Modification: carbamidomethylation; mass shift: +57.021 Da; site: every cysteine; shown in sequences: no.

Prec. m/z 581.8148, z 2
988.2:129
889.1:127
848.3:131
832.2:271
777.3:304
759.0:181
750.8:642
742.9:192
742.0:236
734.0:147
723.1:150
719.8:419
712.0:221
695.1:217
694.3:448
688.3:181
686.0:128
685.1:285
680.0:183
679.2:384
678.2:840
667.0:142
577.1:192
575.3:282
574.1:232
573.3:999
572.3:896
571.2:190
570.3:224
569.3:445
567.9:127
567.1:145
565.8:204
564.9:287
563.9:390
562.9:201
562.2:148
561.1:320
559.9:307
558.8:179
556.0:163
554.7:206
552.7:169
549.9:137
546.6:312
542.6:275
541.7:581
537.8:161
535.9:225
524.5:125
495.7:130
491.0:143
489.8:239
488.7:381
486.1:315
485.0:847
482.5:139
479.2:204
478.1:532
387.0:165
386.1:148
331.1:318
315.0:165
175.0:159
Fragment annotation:
- 175.0: y1
- 478.1: y4
- 678.2: y6
- 485.0: b6
- 685.1: b8
- 988.2: b11
- 315.0: a4
- 386.1: a5
- 479.2: y4 M+1
- 486.1: b6 M+1
- 679.2: y6 M+1
- 686.0: b8 M+1
Proposed peptides:
1) EAAAAALSGFVR 0.70
2) HNPAAAAAAGRR 0.20
The evidence is split between these peptides.

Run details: Proteins were subjected to digestion with trypsin. Spectra were acquired by CID fragmentation. Expect fragment mass errors of up to 0.5 m/z.